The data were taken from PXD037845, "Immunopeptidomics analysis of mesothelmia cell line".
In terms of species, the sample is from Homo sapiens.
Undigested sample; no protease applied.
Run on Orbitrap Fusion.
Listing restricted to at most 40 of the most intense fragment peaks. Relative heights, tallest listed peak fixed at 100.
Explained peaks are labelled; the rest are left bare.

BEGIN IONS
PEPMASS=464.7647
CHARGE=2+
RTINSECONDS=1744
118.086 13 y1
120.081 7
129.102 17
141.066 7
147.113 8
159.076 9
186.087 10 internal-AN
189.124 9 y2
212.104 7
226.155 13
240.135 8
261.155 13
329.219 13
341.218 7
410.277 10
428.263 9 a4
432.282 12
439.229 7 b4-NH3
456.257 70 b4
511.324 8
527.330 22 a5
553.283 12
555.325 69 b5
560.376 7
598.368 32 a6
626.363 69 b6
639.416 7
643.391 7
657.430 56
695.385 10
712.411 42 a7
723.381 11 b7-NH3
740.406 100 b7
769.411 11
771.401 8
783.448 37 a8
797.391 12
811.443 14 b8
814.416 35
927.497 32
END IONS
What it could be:
1. RVAEVANAV [near certain, 99%]
Modified residues: none | Bond coverage: 5 of 8 | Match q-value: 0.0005 | Neutral mass: 927.515 Da